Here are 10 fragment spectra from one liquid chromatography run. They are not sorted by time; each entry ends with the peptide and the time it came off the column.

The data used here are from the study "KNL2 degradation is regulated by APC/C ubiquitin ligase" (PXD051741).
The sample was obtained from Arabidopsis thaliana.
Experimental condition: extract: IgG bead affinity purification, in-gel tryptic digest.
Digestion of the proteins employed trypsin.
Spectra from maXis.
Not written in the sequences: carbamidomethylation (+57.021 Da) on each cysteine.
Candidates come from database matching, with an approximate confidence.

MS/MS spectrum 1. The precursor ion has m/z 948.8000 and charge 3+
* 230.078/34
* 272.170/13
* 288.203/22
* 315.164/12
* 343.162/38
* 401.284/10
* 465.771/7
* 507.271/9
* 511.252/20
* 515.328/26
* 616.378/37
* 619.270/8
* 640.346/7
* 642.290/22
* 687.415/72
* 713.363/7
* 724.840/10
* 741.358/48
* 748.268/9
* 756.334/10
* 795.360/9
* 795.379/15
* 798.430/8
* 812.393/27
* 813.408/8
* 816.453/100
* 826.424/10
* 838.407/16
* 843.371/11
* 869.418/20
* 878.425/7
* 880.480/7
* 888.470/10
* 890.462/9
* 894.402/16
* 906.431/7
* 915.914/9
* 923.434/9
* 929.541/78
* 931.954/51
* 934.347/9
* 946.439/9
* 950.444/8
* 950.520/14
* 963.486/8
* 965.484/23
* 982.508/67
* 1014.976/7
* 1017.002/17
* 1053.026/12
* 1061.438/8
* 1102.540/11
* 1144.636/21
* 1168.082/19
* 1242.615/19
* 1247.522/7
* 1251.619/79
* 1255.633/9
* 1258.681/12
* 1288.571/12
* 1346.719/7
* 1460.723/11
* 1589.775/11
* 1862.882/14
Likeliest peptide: DNLPAMVAGIWSEDSNSQLEATNLLR
Confidence in the match: near certain
Could also be: n/a
Interpreted peaks: 230.078: b2 | 288.203: y2 | 315.164: a3 | 343.162: b3 | 401.284: y3 | 511.252: b5 | 515.328: y4 | 616.378: y5 | 642.290: b6 | 687.415: y6 | 713.363: a7 | 741.358: b7 | 795.379: y14++ | 812.393: b8 | 816.453: y7 | 869.418: b9 | 923.434: y16-NH3++ | 929.541: y8 | 931.954: y16++ | 965.484: b10-NH3 | 982.508: b10 | 1017.002: y18++ | 1144.636: y10 | 1242.615: y23-H2O++ | 1251.619: y23++ | 1255.633: b12 | 1258.681: y11 | 1460.723: y13 | 1589.775: y14 | 1862.882: y16
Retention time: 78.0 min

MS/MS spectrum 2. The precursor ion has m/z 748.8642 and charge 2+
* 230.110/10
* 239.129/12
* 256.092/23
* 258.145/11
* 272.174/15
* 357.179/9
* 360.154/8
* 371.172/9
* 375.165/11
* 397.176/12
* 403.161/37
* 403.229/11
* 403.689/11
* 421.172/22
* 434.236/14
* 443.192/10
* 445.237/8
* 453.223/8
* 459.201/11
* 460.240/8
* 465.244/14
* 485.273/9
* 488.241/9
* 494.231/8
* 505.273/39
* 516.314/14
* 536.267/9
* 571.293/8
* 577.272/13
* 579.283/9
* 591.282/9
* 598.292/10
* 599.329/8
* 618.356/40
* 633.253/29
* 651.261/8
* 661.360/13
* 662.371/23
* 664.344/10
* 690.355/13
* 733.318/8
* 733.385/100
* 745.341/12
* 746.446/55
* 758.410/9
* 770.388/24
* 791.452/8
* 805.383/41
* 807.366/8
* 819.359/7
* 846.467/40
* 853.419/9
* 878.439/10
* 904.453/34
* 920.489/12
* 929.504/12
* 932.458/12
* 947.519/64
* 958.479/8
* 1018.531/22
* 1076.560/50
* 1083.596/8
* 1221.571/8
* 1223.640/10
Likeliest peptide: [Acetyl]-GSSFETIDIATSAR
Confidence in the match: near certain
Could also be: n/a
Interpreted peaks: 256.092: b3-H2O | 403.161: b4-H2O | 421.172: b4 | 434.236: y4 | 505.273: y5 | 618.356: y6 | 633.253: b6-H2O | 651.261: b6 | 733.385: y7 | 846.467: y8 | 929.504: y9-H2O | 947.519: y9 | 1076.560: y10
Retention time: 57.4 min

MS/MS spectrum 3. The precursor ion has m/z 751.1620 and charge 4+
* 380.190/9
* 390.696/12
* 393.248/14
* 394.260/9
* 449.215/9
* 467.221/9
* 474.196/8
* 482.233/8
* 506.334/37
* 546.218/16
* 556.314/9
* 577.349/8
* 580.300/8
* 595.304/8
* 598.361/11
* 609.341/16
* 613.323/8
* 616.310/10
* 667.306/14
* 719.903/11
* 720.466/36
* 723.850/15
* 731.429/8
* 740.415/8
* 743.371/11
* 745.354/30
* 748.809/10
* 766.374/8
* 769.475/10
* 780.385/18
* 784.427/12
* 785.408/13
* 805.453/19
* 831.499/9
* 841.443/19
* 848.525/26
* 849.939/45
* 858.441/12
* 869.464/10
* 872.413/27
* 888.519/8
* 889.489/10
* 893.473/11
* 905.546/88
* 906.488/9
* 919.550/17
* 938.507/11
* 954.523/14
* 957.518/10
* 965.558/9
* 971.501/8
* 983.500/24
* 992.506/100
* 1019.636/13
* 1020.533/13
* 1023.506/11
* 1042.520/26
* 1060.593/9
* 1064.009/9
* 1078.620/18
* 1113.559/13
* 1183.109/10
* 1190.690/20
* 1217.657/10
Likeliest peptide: EQNKIEVIKDQIMELGDIGQTIIFVK
Confidence in the match: near certain
Could also be: n/a
Interpreted peaks: 393.248: y3 | 482.233: b4-H2O | 506.334: y4 | 613.323: b5 | 719.903: b12++ | 720.466: y6 | 785.408: b13++ | 831.499: y7-NH3 | 841.443: b7 | 848.525: y7 | 849.939: b14++ | 888.519: y8-NH3 | 905.546: y8 | 906.488: b15++ | 954.523: b8 | 983.500: b17-H2O++ | 992.506: b17++ | 1183.109: b21-H2O++ | 1190.690: y11
Retention time: 74.2 min

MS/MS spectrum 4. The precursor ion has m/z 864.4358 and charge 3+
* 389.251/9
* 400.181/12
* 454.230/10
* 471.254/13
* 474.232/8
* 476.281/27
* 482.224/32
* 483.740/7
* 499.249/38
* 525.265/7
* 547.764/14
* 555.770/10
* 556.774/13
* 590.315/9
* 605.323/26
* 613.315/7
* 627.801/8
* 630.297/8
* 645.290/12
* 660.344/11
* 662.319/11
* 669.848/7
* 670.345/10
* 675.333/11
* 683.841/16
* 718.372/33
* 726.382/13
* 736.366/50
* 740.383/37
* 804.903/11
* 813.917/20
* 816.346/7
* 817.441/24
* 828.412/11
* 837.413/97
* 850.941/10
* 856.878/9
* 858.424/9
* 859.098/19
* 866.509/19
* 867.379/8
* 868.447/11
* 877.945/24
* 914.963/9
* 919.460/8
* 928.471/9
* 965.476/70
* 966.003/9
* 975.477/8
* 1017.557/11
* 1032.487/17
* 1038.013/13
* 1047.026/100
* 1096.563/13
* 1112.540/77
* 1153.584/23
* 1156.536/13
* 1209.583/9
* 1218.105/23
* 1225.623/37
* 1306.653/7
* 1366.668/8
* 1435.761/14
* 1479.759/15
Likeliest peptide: GVENVYTQHQPLLFQTMESITR
Confidence in the match: near certain
Could also be: n/a
Interpreted peaks: 389.251: y3 | 400.181: b4 | 471.254: a5 | 474.232: y8-H2O++ | 476.281: y4 | 482.224: b5-NH3 | 499.249: b5 | 547.764: y9-H2O++ | 556.774: y9++ | 605.323: y5 | 613.315: y10++ | 645.290: b6-NH3 | 662.319: b6 | 675.333: b12-NH3++ | 683.841: b12++ | 736.366: y6 | 740.383: b13++ | 813.917: b14++ | 837.413: y7 | 850.941: y14++ | 858.424: precursor-H2O+++ | 877.945: b15++ | 914.963: y15++ | 919.460: b16-H2O++ | 928.471: b16++ | 965.476: y8 | 1038.013: y17-H2O++ | 1047.026: y17++ | 1096.563: y18++ | 1112.540: y9 | 1153.584: y19++ | 1156.536: b10 | 1209.583: y20-NH3++ | 1218.105: y20++ | 1225.623: y10 | 1366.668: b12 | 1435.761: y12 | 1479.759: b13
Probably co-isolated: VVAESDGGEQLSTVSITVVGASGDLAK, charge 3, m/z 863.78; its peaks: 590.315: y6 | 718.372: y8 | 817.441: y9 | 1017.557: y11
Retention time: 57.2 min

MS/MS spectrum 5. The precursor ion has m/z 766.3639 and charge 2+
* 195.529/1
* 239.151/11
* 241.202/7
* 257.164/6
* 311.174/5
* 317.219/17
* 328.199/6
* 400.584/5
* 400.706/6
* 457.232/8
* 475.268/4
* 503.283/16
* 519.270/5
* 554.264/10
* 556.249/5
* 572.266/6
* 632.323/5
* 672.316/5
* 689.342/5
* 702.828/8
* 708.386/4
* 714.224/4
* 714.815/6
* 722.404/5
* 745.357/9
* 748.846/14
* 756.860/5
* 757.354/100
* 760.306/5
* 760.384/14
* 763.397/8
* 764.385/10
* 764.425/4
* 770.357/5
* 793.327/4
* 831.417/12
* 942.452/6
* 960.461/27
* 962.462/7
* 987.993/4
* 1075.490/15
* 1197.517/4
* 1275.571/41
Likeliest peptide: QKAEDEAAGEADGLK
Confidence in the match: near certain
Could also be: n/a
Interpreted peaks: 239.151: b2-H2O | 257.164: b2 | 311.174: b3-NH3 | 317.219: y3 | 328.199: b3 | 457.232: b4 | 503.283: y5 | 554.264: b5-H2O | 572.266: b5 | 632.323: y6 | 672.316: y7-NH3 | 689.342: y7 | 757.354: precursor-H2O++ | 760.384: y8 | 831.417: y9 | 942.452: y10-H2O | 960.461: y10 | 1075.490: y11 | 1197.517: b12-H2O | 1275.571: y13
Retention time: 20.9 min

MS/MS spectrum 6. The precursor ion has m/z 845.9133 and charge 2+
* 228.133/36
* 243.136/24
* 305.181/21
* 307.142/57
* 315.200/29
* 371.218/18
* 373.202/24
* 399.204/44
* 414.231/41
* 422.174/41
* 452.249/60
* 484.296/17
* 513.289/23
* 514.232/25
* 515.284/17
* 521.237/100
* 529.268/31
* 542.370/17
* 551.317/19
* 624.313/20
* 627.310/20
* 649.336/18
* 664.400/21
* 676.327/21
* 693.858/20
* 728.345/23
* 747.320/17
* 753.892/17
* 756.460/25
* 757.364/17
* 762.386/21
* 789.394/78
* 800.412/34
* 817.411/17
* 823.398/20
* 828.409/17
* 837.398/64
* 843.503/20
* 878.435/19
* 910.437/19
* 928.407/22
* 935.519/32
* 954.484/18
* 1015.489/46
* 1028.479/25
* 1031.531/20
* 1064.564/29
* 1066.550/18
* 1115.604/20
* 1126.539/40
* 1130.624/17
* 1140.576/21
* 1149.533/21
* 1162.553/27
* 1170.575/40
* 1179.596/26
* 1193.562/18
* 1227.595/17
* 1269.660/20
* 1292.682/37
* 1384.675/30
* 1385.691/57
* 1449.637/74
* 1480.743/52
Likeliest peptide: KIGDDFFSFIVDCK
Confidence in the match: near certain
Could also be: n/a
Interpreted peaks: 307.142: y2 | 414.231: b4 | 422.174: y3 | 521.237: y4 | 529.268: b5 | 676.327: b6 | 823.398: b7 | 837.398: precursor-NH3++ | 910.437: b8 | 1015.489: y8 | 1162.553: y9 | 1170.575: b10 | 1269.660: b11 | 1384.675: b12 | 1449.637: y12
Probably co-isolated: LPGMIDEGDVLVFASK, charge 2, m/z 845.94; its peaks: 305.181: y3 | 399.204: b4 | 452.249: y4 | 551.317: y5 | 664.400: y6 | 928.407: b9 | 935.519: y9 | 1064.564: y10
Retention time: 63.9 min

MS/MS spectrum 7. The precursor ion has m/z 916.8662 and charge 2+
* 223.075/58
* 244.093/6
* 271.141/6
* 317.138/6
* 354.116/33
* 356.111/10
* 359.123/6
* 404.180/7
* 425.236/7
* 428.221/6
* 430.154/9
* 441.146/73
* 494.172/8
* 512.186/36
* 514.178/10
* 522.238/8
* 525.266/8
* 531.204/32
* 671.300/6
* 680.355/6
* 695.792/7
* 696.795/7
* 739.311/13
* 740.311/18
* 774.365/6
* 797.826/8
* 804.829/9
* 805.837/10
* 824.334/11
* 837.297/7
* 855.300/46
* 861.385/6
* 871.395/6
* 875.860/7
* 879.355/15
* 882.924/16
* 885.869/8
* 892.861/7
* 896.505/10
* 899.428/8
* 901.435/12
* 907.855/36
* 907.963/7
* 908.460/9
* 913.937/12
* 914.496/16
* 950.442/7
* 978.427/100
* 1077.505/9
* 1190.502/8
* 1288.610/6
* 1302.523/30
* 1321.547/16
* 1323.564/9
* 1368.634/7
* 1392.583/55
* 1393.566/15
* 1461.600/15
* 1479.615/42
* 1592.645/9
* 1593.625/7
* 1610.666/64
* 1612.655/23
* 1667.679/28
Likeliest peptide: ADENTPNHVPDMASMGM[Oxidation]
Confidence in the match: near certain
Could also be: n/a
Interpreted peaks: 223.075: y2 | 244.093: int(EN) | 354.116: y3 | 430.154: b4 | 441.146: y4 | 494.172: y5-H2O | 512.186: y5 | 514.178: b5-NH3 | 531.204: b5 | 696.795: b13++ | 740.311: b14++ | 805.837: b15++ | 837.297: y8-H2O | 855.300: y8 | 879.355: b8 | 907.855: precursor-H2O++ | 978.427: b9 | 1190.502: b11 | 1302.523: y12 | 1321.547: b12 | 1392.583: b13 | 1461.600: b14-H2O | 1479.615: b14 | 1592.645: b15-H2O | 1593.625: b15-NH3 | 1610.666: b15 | 1667.679: b16
Retention time: 40.2 min

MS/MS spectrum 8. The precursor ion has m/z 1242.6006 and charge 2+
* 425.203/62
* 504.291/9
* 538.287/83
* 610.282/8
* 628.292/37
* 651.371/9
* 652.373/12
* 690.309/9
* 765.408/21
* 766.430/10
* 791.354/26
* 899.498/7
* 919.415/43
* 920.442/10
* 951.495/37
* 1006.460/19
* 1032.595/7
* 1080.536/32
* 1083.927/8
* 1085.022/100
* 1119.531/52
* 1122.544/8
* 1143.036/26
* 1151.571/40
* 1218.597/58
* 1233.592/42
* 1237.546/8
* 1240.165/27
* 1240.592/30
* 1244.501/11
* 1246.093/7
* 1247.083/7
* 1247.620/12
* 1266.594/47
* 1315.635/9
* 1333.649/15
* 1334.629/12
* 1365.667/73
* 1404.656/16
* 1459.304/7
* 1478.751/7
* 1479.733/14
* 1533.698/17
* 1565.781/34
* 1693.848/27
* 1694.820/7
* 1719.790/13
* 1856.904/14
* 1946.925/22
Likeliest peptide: LSDPSQYQSIVDAEWNIIYDK
Confidence in the match: near certain
Could also be: n/a
Interpreted peaks: 425.203: y3 | 538.287: y4 | 610.282: b6-H2O | 628.292: b6 | 651.371: y5 | 765.408: y6 | 791.354: b7 | 919.415: b8 | 920.442: y15-NH3++ | 951.495: y7 | 1006.460: b9 | 1080.536: y8 | 1085.022: y18++ | 1119.531: b10 | 1151.571: y9 | 1218.597: b11 | 1233.592: precursor-H2O++ | 1266.594: y10 | 1365.667: y11 | 1404.656: b13 | 1478.751: y12 | 1533.698: b14 | 1565.781: y13 | 1693.848: y14 | 1719.790: b15 | 1856.904: y15 | 1946.925: b17
Retention time: 70.2 min

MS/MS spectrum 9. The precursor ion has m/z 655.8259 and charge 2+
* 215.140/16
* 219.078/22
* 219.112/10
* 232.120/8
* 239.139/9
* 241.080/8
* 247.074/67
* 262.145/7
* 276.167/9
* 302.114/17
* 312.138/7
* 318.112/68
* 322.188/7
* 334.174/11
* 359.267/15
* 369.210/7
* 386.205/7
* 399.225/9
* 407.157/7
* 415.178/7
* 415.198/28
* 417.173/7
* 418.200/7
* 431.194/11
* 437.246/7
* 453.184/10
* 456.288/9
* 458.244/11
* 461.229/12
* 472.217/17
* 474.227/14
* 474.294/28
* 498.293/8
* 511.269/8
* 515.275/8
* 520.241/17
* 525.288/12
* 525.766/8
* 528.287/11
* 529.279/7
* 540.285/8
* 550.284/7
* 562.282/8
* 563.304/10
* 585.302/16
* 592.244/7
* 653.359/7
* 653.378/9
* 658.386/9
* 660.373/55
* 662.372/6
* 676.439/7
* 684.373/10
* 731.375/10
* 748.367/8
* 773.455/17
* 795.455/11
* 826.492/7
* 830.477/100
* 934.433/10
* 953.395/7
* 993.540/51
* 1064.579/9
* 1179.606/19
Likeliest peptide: MDAYGLWDLVK
Confidence in the match: near certain
Could also be: n/a
Interpreted peaks: 219.078: a2 | 247.074: b2 | 302.114: int(WD) | 318.112: b3 | 334.174: int(YGL) | 359.267: y3 | 407.157: int(DAYG) | 415.198: int(LWD) | 472.217: int(GLWD) | 474.294: y4 | 660.373: y5 | 773.455: y6 | 830.477: y7 | 993.540: y8 | 1064.579: y9 | 1179.606: y10
Retention time: 66.5 min

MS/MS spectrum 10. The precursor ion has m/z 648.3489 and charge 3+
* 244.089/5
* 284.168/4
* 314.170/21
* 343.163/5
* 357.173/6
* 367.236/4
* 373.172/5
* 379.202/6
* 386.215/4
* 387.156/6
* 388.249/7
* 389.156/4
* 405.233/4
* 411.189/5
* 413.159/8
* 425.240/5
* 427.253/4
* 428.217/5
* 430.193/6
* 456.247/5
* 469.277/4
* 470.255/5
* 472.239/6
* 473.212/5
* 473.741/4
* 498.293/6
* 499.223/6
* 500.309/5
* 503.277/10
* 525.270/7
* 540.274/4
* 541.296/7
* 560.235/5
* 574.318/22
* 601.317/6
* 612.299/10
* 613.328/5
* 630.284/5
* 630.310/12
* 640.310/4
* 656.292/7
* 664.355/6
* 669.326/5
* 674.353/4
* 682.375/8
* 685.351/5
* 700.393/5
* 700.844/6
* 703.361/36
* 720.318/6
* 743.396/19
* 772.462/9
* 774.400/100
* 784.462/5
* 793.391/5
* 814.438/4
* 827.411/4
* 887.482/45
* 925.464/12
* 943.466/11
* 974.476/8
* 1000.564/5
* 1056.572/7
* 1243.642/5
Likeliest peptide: AEIISSVDQLIAEADIQK
Confidence in the match: near certain
Could also be: n/a
Interpreted peaks: 314.170: b3 | 357.173: int(DQL) | 388.249: y3 | 427.253: b4 | 430.193: int(SVDQ) | 456.247: int(VDQL) | 470.255: int(DQLI) | 503.277: y4 | 574.318: y5 | 601.317: b6 | 613.328: y11-H2O++ | 682.375: b7-H2O | 685.351: y6-H2O | 700.393: b7 | 703.361: y6 | 774.400: y7 | 887.482: y8 | 925.464: b9-H2O | 943.466: b9 | 1000.564: y9 | 1056.572: b10 | 1243.642: y11
Retention time: 67.7 min